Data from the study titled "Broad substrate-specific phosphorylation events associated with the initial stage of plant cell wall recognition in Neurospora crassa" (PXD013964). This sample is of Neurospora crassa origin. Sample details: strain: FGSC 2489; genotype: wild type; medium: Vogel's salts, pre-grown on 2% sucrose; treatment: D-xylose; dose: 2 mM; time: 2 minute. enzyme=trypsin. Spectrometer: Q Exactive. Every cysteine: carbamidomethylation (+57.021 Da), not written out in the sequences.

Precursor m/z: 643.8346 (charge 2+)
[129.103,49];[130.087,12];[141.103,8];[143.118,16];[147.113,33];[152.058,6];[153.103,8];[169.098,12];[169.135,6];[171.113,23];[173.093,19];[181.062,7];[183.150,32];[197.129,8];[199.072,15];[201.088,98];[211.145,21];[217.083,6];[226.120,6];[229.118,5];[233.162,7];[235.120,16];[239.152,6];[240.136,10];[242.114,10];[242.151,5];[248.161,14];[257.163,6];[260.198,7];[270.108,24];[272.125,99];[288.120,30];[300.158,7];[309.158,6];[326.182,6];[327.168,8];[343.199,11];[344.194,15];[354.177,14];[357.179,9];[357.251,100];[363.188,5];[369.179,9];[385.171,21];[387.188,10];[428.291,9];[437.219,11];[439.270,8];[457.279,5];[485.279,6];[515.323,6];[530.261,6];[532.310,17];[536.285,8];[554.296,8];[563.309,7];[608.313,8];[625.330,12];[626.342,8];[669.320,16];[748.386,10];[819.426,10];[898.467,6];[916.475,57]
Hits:
#1 AEAVPAGQTVDTK, 99%
Modifications: none
Calculated mass: 1285.6514 Da
Error: +2.5 ppm
Explained intensity: 44%
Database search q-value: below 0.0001
Protein: ATP-dependent RNA helicase SUB2 (NCU09076, Q7RW10)
Neutral mass: 1285.655 Da
Fragment assignments: y1-H2O (129.10) | y1-NH3 (130.09) | y1 (147.11) | a2 (173.09) | b2 (201.09) | internal PAG (226.12) | y2 (248.16) | b3 (272.13) | internal EAV (300.16) | internal PAGQ (354.18) | y3 (363.19) | internal PAGQTV (554.30) | y5 (563.31) | y12^2+ (608.31) | y7 (748.39) | y8 (819.43) | y9-H2O (898.47) | y9 (916.48)